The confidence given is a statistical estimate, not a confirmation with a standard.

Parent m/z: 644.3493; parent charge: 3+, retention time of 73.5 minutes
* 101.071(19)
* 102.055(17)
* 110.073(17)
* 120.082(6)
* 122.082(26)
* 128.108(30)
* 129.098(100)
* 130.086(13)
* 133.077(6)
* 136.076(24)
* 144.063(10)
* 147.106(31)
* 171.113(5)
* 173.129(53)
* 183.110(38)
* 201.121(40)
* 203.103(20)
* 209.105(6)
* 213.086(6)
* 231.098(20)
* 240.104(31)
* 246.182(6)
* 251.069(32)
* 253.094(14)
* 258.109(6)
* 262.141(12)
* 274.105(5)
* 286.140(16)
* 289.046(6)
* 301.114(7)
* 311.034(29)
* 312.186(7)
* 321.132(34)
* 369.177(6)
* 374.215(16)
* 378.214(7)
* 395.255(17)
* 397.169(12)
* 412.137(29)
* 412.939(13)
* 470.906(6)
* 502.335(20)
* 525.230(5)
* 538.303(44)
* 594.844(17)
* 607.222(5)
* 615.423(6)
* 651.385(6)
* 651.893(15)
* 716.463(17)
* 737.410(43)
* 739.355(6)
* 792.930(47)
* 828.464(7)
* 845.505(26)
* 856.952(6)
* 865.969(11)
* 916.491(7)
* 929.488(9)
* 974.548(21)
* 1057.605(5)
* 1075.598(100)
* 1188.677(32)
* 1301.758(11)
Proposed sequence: VTEQGDLITEETLKQVK (99%)
Mods: none
Elemental formula: C83H143N21O31
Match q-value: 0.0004
Fragment annotation:
* 101.071(19) <Imm-Q>
* 102.055(17) <Imm-E>
* 110.073(17) <unassigned>
* 120.082(6) <unassigned>
* 122.082(26) <unassigned>
* 128.108(30) <unassigned>
* 129.098(100) <unassigned>
* 130.086(13) <y1-NH3>
* 133.077(6) <unassigned>
* 136.076(24) <unassigned>
* 144.063(10) <unassigned>
* 147.106(31) <unassigned>
* 171.113(5) <unassigned>
* 173.129(53) <a2>
* 183.110(38) <b2-H2O>
* 201.121(40) <b2>
* 203.103(20) <internal-TE-CO>
* 209.105(6) <unassigned>
* 213.086(6) <internal-TE-H2O>
* 231.098(20) <internal-TE>
* 240.104(31) <unassigned>
* 246.182(6) <y2>
* 251.069(32) <unassigned>
* 253.094(14) <unassigned>
* 258.109(6) <internal-EQ>
* 262.141(12) <unassigned>
* 274.105(5) <unassigned>
* 286.140(16) <internal-GDL>
* 289.046(6) <unassigned>
* 301.114(7) <internal-QGD>
* 311.034(29) <unassigned>
* 312.186(7) <unassigned>
* 321.132(34) <unassigned>
* 369.177(6) <unassigned>
* 374.215(16) <unassigned>
* 378.214(7) <unassigned>
* 395.255(17) <unassigned>
* 397.169(12) <unassigned>
* 412.137(29) <unassigned>
* 412.939(13) <unassigned>
* 470.906(6) <unassigned>
* 502.335(20) <y4>
* 525.230(5) <unassigned>
* 538.303(44) <y9 2+>
* 594.844(17) <y10 2+>
* 607.222(5) <unassigned>
* 615.423(6) <y5>
* 651.385(6) <y11 2+>
* 651.893(15) <unassigned>
* 716.463(17) <y6>
* 737.410(43) <y13 2+>
* 739.355(6) <unassigned>
* 792.930(47) <y14-NH3 2+>
* 828.464(7) <unassigned>
* 845.505(26) <y7>
* 856.952(6) <y15-H2O 2+>
* 865.969(11) <y15 2+>
* 916.491(7) <y16 2+>
* 929.488(9) <unassigned>
* 974.548(21) <y8>
* 1057.605(5) <unassigned>
* 1075.598(100) <y9>
* 1188.677(32) <y10>
* 1301.758(11) <y11>

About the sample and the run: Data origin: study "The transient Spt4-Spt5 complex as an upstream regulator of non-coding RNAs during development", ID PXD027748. The sample originates from Paramecium tetraurelia. The sample: material: whole-cell extract; time: beginning of sexual cycle (meiosis); medium: WGP medium, then starved; extract: anti-FLAG immunoprecipitate. The proteins underwent trypsin digestion. Instrument: Q Exactive.